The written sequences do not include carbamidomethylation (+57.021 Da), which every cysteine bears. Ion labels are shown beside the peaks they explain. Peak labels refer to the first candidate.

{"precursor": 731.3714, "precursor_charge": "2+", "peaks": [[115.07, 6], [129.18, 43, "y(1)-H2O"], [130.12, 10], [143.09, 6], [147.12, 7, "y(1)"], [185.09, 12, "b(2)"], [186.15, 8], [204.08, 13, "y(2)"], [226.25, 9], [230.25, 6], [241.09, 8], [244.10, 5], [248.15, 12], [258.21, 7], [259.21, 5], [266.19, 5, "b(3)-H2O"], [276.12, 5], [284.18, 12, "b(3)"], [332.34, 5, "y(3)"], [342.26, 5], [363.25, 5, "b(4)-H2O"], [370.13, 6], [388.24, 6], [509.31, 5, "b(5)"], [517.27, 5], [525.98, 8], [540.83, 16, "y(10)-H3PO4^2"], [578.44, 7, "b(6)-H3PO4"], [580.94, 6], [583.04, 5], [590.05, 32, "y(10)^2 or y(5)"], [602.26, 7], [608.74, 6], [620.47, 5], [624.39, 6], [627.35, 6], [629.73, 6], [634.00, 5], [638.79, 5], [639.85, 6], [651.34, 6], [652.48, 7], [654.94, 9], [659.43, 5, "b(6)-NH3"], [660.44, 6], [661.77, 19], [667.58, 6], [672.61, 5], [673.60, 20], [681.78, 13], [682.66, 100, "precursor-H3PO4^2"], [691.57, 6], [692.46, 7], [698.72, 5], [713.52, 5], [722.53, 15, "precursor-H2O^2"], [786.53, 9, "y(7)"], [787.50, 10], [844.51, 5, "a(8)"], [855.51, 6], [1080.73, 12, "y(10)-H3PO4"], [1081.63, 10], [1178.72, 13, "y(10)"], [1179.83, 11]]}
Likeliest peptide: SPVPKS[Phospho]PVEEKGK
Assignment confidence: 99%
Modified residues: phosphorylation on S6
Chemical formula: C61H105N16O23P
Monoisotopic mass: 1460.7276 Da
Mass error: +0.4 ppm
From protein: Neurofilament medium polypeptide (NEFM, P07197)
Protein's organism: Homo sapiens
Observed mass: 1460.728 Da
Order taken from the database: S1-P2, P4-K5, P7-E10

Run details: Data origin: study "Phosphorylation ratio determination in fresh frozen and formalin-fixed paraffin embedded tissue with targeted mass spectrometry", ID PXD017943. Derived from Homo sapiens. Mass spectrometer used: Orbitrap Fusion Lumos. Low-resolution MS/MS; allow 0.5 m/z on fragment masses.